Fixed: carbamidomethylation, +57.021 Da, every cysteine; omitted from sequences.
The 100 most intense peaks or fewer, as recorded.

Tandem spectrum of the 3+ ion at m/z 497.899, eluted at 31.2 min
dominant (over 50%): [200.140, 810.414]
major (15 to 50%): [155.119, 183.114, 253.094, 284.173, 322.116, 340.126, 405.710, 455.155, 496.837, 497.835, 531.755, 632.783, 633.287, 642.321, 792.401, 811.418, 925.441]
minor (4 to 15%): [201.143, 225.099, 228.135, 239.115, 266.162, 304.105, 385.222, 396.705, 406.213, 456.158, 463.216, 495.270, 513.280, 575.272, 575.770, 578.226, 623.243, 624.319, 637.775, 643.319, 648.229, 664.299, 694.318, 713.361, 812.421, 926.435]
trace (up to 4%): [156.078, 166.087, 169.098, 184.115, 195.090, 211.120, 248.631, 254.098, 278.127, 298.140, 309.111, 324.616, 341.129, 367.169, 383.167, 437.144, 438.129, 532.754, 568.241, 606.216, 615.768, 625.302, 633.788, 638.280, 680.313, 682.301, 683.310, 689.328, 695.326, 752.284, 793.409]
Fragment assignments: 284.173 y2 +HK, 385.222 y3 +T, 513.280 y4 +Q, 642.321 y5 +E, 713.361 y6 +A, 810.414 y7 +P, 405.710 y7++, 925.441 y8 +D, 531.755 y9++ +H, 575.272 y10++ +S, 632.783 y11++ +D, 689.328 y12++ +I, 228.135 b2 +NI, 266.162 y2-H2O, 495.270 y4-H2O, 248.631 y4-NH3++, 625.302 y5-NH3, 792.401 y7-H2O, 396.705 y7-H2O++, 200.140 a2, 169.098 internal PA, 211.120 internal TH-CO, 225.099 internal SH, 239.115 internal TH, 253.094 internal HD, 298.140 internal PAE, 322.116 internal DSH-H2O, 340.126 internal DSH, 455.155 internal DSHD, 201.143 a2 13C, 254.098 internal HD 13C, 341.129 internal DSH 13C, 406.213 y7++ 13C, 456.158 internal DSHD 13C, 575.770 y10++ 13C, 633.287 y11++ 13C, 633.788 y11++ 13C2, 643.319 y5 13C, 793.409 y7-H2O 13C, 811.418 y7 13C, 812.421 y7 13C2
Putative IDs:
- NIDSHDPAEQTHK	0.99
Elemental formula: C61H94N20O24 | Matched intensity: 75% | Bonds covered: 11 of 12 | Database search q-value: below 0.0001 | Species: Ruegeria pomeroyi | Observed mass: 1490.675 Da | Order not shown by the fragments: H12-K13

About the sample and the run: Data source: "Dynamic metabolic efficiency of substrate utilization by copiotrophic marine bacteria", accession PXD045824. Organisms in this study: Alteromonas macleodii and Ruegeria pomeroyi DSS-3. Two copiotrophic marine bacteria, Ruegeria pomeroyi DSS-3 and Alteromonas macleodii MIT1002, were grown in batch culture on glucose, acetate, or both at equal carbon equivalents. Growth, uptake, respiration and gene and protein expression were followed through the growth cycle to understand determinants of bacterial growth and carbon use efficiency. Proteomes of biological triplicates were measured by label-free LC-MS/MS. Sample conditions: strain: DSS-3; material: cells; medium: acetate. Digestion: trypsin. The spectra were recorded on Orbitrap Fusion.